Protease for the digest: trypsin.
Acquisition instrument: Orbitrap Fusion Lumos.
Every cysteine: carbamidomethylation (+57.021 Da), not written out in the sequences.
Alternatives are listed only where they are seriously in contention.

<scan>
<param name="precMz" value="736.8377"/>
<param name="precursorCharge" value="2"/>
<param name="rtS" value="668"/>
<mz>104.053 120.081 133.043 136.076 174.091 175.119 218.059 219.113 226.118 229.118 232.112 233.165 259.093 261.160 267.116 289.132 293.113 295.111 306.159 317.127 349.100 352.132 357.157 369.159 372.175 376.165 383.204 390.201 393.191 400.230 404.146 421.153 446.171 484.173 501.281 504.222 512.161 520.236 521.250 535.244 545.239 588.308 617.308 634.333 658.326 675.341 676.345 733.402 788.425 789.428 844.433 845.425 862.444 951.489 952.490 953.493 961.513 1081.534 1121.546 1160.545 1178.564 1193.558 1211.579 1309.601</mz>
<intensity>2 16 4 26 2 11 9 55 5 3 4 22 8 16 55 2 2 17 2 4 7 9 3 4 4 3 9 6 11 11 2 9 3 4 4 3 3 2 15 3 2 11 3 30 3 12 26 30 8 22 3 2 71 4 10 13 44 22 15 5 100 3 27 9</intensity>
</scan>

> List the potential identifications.
1. YMGCVEVLQSMR 99%

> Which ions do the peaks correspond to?
175.119 is y1, 306.159 is y2, 393.191 is y3, 521.250 is y4, 634.333 is y5, 733.402 is y6, 862.444 is y7, 961.513 is y8, 1121.546 is y9, 1178.564 is y10, 1309.601 is y11, 295.111 is b2, 352.132 is b3, 512.161 is b4, 289.132 is y2-NH3, 376.165 is y3-NH3, 504.222 is y4-NH3, 617.308 is y5-NH3, 844.433 is y7-H2O, 845.425 is y7-NH3, 1160.545 is y10-H2O, 267.116 is a2, 218.059 is int GC, 229.118 is int VE, 317.127 is int GCV, 349.100 is int MGC, 446.171 is int GCVE, 104.053 is imm M, 133.043 is imm C(cam), 136.076 is imm Y

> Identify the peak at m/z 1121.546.
Ion: y9. m/z: 1121.546. Corresponds to the last 9 residues (CVEVLQSMR), charge 1+.

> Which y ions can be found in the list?
y1, y2, y3, y4, y5, y6, y7, y8, y9, y10 and y11.